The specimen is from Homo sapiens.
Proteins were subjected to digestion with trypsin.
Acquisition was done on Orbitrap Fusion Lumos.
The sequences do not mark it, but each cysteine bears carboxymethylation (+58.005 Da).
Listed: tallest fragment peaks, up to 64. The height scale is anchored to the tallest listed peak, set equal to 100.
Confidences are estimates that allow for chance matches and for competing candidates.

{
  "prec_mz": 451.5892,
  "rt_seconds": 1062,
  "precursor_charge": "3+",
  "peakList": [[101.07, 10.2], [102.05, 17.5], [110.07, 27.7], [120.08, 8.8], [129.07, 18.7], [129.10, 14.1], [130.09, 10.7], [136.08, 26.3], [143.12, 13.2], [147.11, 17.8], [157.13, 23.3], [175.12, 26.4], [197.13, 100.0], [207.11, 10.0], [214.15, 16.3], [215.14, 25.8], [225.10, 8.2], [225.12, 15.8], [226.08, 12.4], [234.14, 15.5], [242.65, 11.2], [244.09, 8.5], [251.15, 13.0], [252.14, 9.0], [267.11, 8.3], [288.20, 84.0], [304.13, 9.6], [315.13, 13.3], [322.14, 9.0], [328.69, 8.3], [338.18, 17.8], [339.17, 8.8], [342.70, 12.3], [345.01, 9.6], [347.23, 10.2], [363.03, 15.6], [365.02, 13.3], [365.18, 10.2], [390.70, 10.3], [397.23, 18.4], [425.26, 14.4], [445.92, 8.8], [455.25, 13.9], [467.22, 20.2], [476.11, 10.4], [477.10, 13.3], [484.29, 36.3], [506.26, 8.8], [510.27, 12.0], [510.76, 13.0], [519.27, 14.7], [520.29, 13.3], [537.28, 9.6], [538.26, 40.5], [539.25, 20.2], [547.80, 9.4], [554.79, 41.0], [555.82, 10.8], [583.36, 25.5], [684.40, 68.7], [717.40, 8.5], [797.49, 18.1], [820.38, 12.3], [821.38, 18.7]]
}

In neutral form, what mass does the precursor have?
1351.746 Da, the result of (m/z minus 1.00728) times 3.

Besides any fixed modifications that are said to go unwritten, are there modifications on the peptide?
No, none to report.

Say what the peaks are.
147.11 y1 +K
234.14 y2 +S
347.23 y3 +L
484.29 y4 +H
242.65 y4++
583.36 y5 +V
684.40 y6 +T
342.70 y6++
797.49 y7 +L
129.10 y1-H2O
130.09 y1-NH3
225.12 b2-NH3
467.22 b4-H2O
538.26 b5-H2O
539.25 b5-NH3
101.07 a1
214.15 a2
315.13 int(ENA)
338.18 int(TVH)
102.05 imm E
110.07 imm H

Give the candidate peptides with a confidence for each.
QLENALTVHLSK (prob. 98%)